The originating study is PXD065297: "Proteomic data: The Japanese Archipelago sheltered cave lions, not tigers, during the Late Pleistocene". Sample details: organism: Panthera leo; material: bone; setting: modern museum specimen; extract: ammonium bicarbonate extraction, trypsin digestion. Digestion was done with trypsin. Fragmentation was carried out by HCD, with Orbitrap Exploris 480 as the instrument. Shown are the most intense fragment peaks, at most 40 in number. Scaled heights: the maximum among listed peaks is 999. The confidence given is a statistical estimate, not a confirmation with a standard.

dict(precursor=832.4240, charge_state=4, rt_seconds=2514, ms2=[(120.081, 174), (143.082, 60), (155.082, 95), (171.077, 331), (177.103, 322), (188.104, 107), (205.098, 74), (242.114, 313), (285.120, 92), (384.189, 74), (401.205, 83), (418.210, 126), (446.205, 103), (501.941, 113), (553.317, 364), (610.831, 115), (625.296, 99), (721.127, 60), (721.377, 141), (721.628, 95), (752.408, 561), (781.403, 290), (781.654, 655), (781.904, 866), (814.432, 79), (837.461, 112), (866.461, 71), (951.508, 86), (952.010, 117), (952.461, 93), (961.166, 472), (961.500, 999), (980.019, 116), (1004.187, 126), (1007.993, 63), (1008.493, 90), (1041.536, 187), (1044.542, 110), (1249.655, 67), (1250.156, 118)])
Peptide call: GFP(ox)GAP(ox)GNVGPAGKEGPMGLP(ox)GIDGRPGPIGPAGAR (0.35)
Fragment matches:
| m/z | ion |
|---|---|
| 120.081 | imm(F) |
| 177.103 | a2 |
| 205.098 | b2 |
| 242.114 | internal P(ox)GA |
| 285.120 | internal P(ox)GN |
| 384.189 | internal P(ox)GNV |
| 418.210 | a5 |
| 446.205 | b5 |
| 501.941 | y16(3+) |
| 553.317 | y12(2+) |
| 610.831 | y13(2+) |
| 752.408 | y16(2+) |
| 781.403 | y34(4+) |
| 781.654 | y34(4+) 13C |
| 781.904 | y34(4+) 13C2 |
| 814.432 | y26(3+) |
| 837.461 | y18(2+) |
| 866.461 | y28(3+) |
| 951.508 | y20(2+) |
| 952.010 | y20(2+) 13C |
| 961.166 | y31(3+) |
| 961.500 | y31(3+) 13C |
| 980.019 | y21(2+) |
| 1041.536 | y34(3+) |
| 1044.542 | y22(2+) |
| 1249.655 | y27(2+) |
| 1250.156 | y27(2+) 13C |